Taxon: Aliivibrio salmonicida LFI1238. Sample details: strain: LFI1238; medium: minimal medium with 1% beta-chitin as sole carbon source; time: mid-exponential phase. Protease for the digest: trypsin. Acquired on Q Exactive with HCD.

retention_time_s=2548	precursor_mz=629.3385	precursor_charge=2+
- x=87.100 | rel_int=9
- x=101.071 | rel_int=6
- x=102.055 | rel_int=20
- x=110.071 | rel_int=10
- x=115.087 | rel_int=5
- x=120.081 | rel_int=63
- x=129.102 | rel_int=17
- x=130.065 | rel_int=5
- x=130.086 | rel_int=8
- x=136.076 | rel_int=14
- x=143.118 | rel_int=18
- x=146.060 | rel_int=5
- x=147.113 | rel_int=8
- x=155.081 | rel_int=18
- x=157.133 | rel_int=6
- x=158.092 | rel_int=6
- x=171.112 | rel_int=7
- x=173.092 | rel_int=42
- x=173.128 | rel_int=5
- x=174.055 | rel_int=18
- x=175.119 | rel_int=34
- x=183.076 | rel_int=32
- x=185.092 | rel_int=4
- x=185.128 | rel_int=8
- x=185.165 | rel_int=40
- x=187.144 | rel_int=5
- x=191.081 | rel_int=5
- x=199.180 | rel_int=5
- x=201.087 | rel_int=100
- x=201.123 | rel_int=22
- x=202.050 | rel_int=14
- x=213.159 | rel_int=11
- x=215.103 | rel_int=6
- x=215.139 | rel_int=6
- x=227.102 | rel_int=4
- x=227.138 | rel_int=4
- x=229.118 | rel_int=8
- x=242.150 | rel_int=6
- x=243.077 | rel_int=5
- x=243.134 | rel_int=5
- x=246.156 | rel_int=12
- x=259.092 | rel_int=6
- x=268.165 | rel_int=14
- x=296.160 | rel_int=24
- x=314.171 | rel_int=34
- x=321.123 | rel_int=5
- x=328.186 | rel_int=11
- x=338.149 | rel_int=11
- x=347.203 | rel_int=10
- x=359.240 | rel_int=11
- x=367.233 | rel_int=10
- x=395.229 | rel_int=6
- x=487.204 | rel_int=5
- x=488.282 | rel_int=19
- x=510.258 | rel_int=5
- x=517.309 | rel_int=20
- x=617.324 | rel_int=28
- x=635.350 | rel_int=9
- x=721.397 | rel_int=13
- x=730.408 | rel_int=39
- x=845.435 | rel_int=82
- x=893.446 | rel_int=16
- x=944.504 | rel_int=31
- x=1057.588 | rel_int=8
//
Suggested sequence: EALVDLEEIAR
Est. probability: 0.99
PTMs: none
Formula: C54H92N14O20
Monoisotopic mass: 1256.6612 Da
Share of listed intensity explained: 64%
Backbone bonds with an ion: 9 of 10
Source protein: UPF0149 protein VSAL_I2539 (VSAL_I2539, B6EKP3)
Protein's organism: Aliivibrio salmonicida
Neutral mass: 1256.662 Da
Residues the ladder does not order: E1-A2
Assignments: 102.055 [a1]; 157.133 [int(AL-CO)]; 158.092 [y1-NH3]; 173.092 [a2]; 175.119 [y1]; 183.076 [b2-H2O]; 185.128 [int(AL)]; 185.165 [int(LV-CO)]; 201.087 [b2]; 201.123 [int(DL-CO)]; 213.159 [int(LV)]; 215.103 [int(VD)]; 215.139 [int(LE-CO)]; 229.118 [int(DL)]; 243.134 [int(LE)]; 246.156 [y2]; 259.092 [int(EE)]; 296.160 [b3-H2O]; 314.171 [b3]; 328.186 [int(LVD)]; 359.240 [y3]; 395.229 [b4-H2O]; 487.204 [int(DLEE)]; 488.282 [y4]; 510.258 [b5-H2O]; 617.324 [y5]; 730.408 [y6]; 845.435 [y7]; 944.504 [y8]; 1057.588 [y9]